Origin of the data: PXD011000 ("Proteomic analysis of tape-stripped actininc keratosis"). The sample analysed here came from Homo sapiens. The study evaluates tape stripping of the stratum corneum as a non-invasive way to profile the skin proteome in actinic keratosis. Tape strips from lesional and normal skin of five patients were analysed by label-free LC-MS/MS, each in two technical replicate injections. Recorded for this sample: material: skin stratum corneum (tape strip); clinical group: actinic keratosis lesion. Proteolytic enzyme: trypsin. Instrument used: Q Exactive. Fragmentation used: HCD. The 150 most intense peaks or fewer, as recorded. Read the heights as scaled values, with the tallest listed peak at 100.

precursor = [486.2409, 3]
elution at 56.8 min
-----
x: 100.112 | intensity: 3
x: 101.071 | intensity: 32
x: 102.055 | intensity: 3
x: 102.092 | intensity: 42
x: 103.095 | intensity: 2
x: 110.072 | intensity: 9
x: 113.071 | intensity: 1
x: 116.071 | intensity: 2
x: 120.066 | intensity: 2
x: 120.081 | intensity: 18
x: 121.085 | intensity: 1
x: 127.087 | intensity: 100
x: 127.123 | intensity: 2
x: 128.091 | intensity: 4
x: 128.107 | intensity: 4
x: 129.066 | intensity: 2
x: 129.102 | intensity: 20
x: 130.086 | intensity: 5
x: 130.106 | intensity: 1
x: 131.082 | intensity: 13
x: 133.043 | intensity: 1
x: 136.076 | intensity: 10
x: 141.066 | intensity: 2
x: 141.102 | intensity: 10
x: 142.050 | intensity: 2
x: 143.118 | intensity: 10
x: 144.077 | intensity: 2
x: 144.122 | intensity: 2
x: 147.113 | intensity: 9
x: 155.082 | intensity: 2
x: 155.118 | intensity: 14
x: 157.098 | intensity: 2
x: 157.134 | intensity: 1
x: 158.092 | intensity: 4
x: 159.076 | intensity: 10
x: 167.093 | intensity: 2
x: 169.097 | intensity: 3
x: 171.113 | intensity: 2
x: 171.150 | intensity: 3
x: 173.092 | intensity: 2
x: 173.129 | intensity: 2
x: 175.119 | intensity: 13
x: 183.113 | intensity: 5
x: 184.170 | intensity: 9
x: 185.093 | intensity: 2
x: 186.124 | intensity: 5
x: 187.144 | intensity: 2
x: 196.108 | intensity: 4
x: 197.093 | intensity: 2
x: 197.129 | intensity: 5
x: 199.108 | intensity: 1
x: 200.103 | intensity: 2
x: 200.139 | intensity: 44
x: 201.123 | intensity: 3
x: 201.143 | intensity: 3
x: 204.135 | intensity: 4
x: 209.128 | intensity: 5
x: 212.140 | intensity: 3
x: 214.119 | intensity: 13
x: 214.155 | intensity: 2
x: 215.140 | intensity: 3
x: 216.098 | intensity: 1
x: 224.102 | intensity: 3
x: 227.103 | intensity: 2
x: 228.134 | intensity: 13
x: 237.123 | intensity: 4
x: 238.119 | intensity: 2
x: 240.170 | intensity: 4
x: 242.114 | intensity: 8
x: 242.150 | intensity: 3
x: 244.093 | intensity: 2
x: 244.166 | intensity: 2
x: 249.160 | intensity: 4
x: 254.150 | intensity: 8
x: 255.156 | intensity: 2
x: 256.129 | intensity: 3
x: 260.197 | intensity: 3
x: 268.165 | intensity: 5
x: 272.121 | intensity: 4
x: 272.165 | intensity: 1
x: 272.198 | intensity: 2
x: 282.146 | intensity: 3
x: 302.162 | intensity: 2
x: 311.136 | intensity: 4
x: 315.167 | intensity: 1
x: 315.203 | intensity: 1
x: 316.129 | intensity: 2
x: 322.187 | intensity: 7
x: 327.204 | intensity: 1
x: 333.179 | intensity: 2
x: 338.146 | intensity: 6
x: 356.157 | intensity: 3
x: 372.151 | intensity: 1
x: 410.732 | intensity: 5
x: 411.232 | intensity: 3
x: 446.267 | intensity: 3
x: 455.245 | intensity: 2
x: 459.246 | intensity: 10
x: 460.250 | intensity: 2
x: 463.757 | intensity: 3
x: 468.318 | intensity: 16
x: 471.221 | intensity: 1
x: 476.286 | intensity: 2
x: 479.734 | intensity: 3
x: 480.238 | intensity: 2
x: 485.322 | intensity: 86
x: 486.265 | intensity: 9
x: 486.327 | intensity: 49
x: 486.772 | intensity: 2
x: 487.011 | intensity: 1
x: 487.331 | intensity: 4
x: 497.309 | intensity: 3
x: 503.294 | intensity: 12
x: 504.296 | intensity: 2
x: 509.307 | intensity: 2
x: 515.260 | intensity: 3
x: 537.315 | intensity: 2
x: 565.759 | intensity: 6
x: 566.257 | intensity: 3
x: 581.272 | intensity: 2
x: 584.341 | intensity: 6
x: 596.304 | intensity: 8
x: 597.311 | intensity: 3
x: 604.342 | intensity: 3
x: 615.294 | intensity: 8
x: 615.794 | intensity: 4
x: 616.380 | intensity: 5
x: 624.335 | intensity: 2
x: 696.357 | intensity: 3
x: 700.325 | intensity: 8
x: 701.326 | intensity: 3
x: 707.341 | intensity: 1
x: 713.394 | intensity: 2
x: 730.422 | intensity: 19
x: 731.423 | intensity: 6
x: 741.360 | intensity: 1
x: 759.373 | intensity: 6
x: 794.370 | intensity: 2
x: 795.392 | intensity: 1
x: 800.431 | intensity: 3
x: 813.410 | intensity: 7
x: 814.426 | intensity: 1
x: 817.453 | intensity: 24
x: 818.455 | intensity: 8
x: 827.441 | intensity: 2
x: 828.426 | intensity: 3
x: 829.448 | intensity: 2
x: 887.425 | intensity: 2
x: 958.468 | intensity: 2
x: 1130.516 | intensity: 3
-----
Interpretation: (cam)-AVVGDAQYHHFR - favoured
Peak assignments:
* 175.119 = y1
* 322.187 = y2
* 459.246 = y3
* 596.304 = y4
* 759.373 = y5
* 887.425 = y6
* 958.468 = y7
* 479.734 = y7(2+)
* 1130.516 = y9
* 565.759 = y9(2+)
* 615.294 = y10(2+)
* 129.066 = b1
* 228.134 = b2
* 327.204 = b3
* 158.092 = y1-17
* 471.221 = y7-17(2+)
* 101.071 = a1
* 200.139 = a2
* 244.093 = GDA internal
* 372.151 = GDAQ internal
* 110.072 = immonium H
* 120.081 = immonium F
* 136.076 = immonium Y
* 121.085 = immonium F isotope
* 201.143 = a2 isotope
* 460.250 = y3 isotope
* 480.238 = y7(2+) isotope
* 566.257 = y9(2+) isotope
* 597.311 = y4 isotope
* 615.794 = y10(2+) isotope